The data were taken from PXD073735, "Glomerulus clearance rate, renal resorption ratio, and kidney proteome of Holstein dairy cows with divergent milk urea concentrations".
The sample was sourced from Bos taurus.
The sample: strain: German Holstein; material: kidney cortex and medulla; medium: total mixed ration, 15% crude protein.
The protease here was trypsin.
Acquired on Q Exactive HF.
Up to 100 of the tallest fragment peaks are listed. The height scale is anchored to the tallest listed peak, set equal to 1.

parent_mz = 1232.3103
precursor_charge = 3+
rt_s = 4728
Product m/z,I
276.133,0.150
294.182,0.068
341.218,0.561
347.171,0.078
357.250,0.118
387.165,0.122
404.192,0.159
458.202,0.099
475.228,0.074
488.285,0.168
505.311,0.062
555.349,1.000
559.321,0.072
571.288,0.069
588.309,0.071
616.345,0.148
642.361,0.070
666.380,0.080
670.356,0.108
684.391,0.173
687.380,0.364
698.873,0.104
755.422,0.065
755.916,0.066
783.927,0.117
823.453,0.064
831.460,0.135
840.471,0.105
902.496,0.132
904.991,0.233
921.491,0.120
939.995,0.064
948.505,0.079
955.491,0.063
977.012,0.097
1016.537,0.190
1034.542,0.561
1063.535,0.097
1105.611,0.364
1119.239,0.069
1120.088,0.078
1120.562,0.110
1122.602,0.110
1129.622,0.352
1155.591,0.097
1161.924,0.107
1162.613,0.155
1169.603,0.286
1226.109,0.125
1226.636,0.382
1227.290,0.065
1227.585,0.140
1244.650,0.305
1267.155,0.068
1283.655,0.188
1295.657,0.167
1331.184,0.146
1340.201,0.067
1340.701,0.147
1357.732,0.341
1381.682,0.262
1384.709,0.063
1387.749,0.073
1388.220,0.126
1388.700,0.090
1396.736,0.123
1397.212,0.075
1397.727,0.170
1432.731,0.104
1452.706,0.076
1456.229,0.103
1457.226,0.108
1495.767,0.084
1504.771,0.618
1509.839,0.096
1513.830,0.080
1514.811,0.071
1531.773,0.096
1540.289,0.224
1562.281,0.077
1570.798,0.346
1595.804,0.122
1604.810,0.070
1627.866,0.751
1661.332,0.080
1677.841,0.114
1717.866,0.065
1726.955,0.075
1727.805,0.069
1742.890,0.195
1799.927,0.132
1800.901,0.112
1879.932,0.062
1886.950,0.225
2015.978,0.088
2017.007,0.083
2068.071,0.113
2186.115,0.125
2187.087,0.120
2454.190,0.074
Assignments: 357.250 y3 +LPK; 555.349 y5 +PT; 684.391 y6 +E; 831.460 y7 +F; 902.496 y8 +A; 1016.537 y9 +N; 1129.622 y10 +L; 1244.650 y11 +D; 1357.732 y12 +I; 1513.830 y14 +GV; 1627.866 y16 +GG; 1742.890 y17 +N[+0.9840]; 1799.927 y18 +G; 1886.950 y19 +S; 2015.978 y20 +E; 2186.115 y22 +GL; 1267.155 y25^2+ +PHL; 1295.657 y26^2+ +G; 1331.184 y27^2+ +A; 1456.229 y29^2+ +HL; 1504.771 y30^2+ +P; 1540.289 y31^2+ +A; 1677.841 y33^2+ +FQ; 341.218 b3 +LVQ; 488.285 b4 +F; 616.345 b5 +Q; 687.380 b6 +A; 921.491 b8 +PH; 1105.611 b10 +LA; 1396.736 b13 +GPH; 698.873 b13^2+; 1509.839 b14 +L; 755.422 b14^2+; 783.927 b15^2+ +G; 840.471 b16^2+ +L; 904.991 b17^2+ +E; 948.505 b18^2+ +S; 977.012 b19^2+ +G; 2068.071 b20 +N[+0.9840]; 1034.542 b20^2+; 1169.603 b24^2+; 1283.655 b26^2+ +ID; 1340.201 b27^2+ +L; 1397.212 b28^2+ +N; 1432.731 b29^2+ +A; 1570.798 b31^2+ +FE; 666.380 y6-H2O; 1340.701 y12-NH3; 1495.767 y30-H2O^2+; 1531.773 y31-NH3^2+; 1595.804 y32-NH3^2+; 670.356 b6-NH3; 939.995 b18-NH3^2+; 1388.220 b28-H2O^2+; 1388.700 b28-NH3^2+; 1562.281 b31-NH3^2+; 1661.332 b33-NH3^2+; 1717.866 b34-NH3^2+; 1226.636 precursor-NH3^3+; 276.133 internal QF; 347.171 internal FQA; 404.192 internal QFQ; 475.228 internal QFQA
Rank 1: LVQFQAPHLAGPHLGLESGN[+0.9840]GGGVIDLNAFEPTLPK
Certainty: 98%
PTMs: deamidation on N20
Molecular formula: C168H260N44O50
Mass error: -1.7 ppm
Bond coverage: 27 of 35
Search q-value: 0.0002
Order taken from the database: L1-Q3, P12-H13, G23-V24, P32-T33, L34-K36